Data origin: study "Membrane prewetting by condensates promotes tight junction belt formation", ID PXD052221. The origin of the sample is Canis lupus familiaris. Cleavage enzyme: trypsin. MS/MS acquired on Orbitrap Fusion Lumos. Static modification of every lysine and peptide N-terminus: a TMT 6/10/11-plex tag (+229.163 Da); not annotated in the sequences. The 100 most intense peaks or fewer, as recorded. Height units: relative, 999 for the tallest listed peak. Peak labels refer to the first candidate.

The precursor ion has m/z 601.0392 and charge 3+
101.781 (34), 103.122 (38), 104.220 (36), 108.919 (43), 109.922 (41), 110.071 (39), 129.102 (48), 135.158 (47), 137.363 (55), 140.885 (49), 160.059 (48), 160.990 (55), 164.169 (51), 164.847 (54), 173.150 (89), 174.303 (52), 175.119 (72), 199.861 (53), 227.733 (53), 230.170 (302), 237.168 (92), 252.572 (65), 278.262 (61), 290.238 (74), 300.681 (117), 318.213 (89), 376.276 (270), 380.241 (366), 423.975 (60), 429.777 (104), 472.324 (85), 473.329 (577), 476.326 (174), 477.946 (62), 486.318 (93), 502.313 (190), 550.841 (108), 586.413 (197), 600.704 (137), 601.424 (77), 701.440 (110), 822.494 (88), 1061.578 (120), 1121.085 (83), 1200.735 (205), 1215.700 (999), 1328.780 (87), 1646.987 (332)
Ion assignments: {"230.17": "intact tag", "237.17": "y2(2+)", "376.28": "y1", "380.24": "b3(2+)", "429.78": "b4(2+)", "473.33": "y2", "486.32": "b5(2+)", "550.84": "b6(2+)", "586.41": "y3", "701.44": "y4", "1215.70": "b7", "1328.78": "b8"}
Putative peptide: GKDVLEDIPK - 99%
PTMs: only the fixed ones
Calculated monoisotopic mass: 1800.0965 Da
Bonds covered: 7 of 9
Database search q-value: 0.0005
Protein match: Microtubule-associated protein (MAP2, A0A8P0P833)
Precursor neutral mass: 1800.096 Da
Residues whose order the peaks leave open: G1-D3